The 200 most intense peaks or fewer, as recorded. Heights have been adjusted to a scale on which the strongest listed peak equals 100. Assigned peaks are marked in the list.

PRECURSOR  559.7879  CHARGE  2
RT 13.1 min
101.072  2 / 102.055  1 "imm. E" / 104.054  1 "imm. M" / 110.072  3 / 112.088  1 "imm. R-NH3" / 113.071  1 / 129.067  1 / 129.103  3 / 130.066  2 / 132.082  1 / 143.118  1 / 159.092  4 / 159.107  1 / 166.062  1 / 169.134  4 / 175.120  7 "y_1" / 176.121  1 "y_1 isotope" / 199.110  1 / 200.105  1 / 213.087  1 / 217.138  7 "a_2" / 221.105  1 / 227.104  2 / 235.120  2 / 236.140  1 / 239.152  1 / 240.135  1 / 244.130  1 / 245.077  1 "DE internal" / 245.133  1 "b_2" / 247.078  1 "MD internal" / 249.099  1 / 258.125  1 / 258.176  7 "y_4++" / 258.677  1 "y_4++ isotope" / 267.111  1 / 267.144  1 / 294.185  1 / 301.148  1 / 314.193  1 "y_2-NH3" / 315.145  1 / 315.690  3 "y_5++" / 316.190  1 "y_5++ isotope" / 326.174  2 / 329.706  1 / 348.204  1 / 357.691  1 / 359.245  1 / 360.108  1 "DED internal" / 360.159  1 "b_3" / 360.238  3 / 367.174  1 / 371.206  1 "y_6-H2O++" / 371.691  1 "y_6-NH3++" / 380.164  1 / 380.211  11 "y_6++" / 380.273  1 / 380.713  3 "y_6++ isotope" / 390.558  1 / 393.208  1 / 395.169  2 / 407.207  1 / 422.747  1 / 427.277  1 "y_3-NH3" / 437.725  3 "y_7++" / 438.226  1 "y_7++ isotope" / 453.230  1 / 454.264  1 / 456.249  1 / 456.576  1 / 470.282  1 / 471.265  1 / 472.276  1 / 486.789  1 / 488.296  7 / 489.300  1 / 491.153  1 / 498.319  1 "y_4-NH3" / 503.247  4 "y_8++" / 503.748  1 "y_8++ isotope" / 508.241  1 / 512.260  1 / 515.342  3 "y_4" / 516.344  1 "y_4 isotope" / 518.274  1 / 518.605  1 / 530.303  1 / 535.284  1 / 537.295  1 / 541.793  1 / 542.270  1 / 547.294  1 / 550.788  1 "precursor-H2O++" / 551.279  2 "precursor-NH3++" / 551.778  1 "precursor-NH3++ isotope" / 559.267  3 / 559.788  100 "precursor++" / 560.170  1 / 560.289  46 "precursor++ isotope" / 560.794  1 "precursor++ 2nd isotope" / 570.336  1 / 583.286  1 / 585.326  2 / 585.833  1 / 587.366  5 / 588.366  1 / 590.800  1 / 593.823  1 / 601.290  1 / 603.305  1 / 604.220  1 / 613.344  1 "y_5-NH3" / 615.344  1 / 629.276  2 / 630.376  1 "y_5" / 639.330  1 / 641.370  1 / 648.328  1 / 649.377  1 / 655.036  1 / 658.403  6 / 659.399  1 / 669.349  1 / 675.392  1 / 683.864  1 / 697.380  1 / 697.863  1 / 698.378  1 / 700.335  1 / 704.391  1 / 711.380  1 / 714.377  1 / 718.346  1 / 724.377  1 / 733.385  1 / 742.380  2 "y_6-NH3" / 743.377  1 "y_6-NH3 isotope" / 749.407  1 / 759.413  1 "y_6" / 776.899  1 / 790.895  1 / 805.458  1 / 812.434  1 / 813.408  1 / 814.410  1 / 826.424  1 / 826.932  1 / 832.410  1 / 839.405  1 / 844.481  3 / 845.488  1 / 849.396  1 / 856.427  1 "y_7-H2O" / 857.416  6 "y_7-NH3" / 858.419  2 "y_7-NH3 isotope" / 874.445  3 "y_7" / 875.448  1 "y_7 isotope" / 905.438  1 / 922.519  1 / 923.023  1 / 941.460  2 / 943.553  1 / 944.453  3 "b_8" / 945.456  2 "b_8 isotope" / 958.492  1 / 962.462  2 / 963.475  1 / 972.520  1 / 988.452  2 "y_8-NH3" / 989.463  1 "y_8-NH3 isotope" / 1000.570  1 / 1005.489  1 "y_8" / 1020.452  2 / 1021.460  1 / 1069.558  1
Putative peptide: LMDEDALRR 99%
PTMs: none; Formula: C45H79N15O16S; Intensity explained: 66%; Backbone bonds with an ion: 6 of 8; Taxon: Acididesulfobacillus acetoxydans; Precursor neutral mass: 1117.561 Da; Order taken from the database: A6-R8
Likely also present: GAEHPHLAQKPEVWAVQGKR (4+), giving b_2 129.067, y_3 360.238, b_4 395.169, y_4 488.296, y_5 587.366, y_6 658.403, b_8 813.408, y_7 844.481, b_9 941.460, y_8 943.553, b_10 1069.558

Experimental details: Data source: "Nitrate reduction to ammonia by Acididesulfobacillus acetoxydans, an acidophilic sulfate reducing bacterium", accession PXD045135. The sample material stems from Acididesulfobacillus acetoxydans. Recorded for this sample: strain: DSM 29876; material: cells; medium: anoxic basal medium with glycerol and yeast extract; time: mid-exponential phase; treatment: sulfate as electron acceptor (20 mM sulfate). enzyme=trypsin. Acquired on Orbitrap Exploris 480 with HCD.